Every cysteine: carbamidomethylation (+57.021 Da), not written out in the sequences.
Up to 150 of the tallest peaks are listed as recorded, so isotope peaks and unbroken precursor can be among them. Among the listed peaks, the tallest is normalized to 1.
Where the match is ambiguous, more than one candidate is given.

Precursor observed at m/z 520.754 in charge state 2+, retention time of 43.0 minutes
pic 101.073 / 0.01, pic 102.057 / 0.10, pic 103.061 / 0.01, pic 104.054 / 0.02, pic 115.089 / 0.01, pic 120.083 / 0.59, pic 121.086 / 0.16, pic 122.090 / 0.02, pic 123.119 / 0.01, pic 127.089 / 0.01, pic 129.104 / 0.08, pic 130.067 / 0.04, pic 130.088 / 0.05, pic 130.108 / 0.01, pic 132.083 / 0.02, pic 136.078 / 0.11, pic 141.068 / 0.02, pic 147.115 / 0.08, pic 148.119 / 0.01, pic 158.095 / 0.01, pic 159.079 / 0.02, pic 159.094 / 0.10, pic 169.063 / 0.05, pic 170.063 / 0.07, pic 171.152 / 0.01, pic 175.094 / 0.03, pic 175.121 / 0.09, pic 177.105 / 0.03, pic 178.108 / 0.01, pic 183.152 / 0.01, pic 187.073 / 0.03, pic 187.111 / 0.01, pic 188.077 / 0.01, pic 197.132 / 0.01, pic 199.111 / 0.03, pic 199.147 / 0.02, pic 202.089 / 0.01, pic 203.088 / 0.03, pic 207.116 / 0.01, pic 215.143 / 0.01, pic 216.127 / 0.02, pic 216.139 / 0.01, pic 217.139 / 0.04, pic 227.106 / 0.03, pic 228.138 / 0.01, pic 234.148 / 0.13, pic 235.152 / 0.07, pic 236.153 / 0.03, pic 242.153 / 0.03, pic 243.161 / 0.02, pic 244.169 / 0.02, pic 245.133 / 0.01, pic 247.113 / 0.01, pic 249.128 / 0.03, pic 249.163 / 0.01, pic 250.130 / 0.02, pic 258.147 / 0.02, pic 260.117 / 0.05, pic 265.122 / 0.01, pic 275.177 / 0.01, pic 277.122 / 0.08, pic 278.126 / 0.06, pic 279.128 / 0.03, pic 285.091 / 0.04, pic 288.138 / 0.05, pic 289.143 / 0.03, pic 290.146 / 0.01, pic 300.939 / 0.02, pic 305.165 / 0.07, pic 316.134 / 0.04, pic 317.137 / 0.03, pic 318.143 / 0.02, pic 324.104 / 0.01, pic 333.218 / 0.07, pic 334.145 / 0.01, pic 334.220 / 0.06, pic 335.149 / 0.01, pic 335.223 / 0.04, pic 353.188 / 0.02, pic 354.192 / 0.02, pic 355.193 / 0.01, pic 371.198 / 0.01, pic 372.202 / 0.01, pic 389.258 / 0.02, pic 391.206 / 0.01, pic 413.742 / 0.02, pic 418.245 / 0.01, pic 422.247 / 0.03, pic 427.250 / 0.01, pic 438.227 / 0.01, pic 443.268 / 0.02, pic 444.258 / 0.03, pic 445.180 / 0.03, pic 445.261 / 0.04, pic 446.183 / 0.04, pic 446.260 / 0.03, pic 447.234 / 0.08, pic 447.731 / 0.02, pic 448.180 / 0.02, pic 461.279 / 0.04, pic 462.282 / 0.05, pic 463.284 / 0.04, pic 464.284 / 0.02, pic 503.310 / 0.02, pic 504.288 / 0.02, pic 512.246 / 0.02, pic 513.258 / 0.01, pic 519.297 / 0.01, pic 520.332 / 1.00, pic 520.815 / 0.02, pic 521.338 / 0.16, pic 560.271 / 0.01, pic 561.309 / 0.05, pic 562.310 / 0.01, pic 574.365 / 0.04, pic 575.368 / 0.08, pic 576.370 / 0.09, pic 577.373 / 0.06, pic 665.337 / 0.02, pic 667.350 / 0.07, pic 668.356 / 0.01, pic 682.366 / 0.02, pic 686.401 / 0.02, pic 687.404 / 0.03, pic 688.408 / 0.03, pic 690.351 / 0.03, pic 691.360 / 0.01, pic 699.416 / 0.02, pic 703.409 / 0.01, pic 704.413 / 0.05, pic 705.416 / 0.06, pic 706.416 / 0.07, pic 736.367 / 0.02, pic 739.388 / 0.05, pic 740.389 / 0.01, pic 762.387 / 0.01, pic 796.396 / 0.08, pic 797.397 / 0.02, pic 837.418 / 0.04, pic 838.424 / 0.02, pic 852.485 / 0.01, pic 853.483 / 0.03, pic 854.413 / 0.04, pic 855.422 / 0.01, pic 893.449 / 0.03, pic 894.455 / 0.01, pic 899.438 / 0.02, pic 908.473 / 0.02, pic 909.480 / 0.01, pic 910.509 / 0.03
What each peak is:
- y1 +K, 147.115
- y2 +Q, 275.177
- y3 +F, 422.247
- y5 +PY, 682.366
- y6 +G, 739.388
- y7 +D, 854.413
- y1-H2O, 129.104
- y1-NH3, 130.088
- y2-NH3, 258.147
- y5-NH3, 665.337
- parent-NH3^2, 512.246
- imm(Q), 101.073
- imm(F), 120.083
- imm(Y), 136.078
- imm(W), 159.094
- imm(F) iso1, 121.086
- imm(F) iso2, 122.090
- y1-H2O iso1, 130.108
- y1 iso1, 148.119
- y6 iso1, 740.389
- y7 iso1, 855.422
Putative peptide: WDGPYFQK
Conf.: 99%
Other contenders: none
Molecular formula: C51H65N11O13; Monoisotopic mass: 1039.4763 Da; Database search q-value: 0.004; Observed mass: 1039.493 Da; Order not shown by the fragments: P4-Y5
Further peaks fit a co-eluting peptide: FPEYDTLR, 2+, precursor 520.76. Ions: y1 175.121, b2 245.133, y3 389.258, y4 504.288, y5 667.350, y6 796.396, y7 893.449

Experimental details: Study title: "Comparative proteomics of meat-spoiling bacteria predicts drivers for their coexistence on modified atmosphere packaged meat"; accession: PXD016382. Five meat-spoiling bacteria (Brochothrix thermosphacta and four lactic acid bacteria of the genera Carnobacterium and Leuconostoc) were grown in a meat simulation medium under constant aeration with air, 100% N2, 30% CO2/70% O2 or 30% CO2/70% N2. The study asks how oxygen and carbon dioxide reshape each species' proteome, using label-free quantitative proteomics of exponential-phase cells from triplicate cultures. The sample was digested using trypsin. The mass spectrometer used was Q Exactive HF-X, with HCD as the fragmentation method.